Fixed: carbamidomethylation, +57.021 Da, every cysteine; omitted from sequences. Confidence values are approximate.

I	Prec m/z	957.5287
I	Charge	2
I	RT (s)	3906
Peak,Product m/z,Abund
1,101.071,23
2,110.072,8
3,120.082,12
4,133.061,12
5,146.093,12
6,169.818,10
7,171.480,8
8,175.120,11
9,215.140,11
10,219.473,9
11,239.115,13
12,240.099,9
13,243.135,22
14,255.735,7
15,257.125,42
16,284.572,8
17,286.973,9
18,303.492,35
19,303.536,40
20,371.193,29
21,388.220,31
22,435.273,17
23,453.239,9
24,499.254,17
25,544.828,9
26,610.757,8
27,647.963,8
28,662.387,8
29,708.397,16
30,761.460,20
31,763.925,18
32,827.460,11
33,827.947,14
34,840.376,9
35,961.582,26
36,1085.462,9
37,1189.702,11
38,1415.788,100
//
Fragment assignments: 101.07 [imm(Q)], 120.08 [imm(F)], 175.12 [y1], 215.14 [a2], 243.14 [b2], 257.13 [QQ internal], 371.19 [b3], 435.27 [y3], 499.25 [b4], 662.39 [y5], 708.40 [y12^2+], 761.46 [y6], 763.93 [y13-NH3^2+], 827.46 [y14-H2O^2+], 827.95 [y14-NH3^2+], 840.38 [b7], 961.58 [y8], 1189.70 [y10], 1415.79 [y12]
Proposed sequence: LEQQPEDISIVQVIFR, probability 99%
Elemental formula: C86H140N22O27; From protein: Chemotaxis protein CheA (KB449_14580, A0ABT6TH87); Protein positions: 28-43

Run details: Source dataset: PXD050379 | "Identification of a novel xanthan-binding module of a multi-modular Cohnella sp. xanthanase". The sample originates from Cohnella sp. Peptides were generated by digestion with trypsin. These are HCD spectra acquired on Q Exactive HF.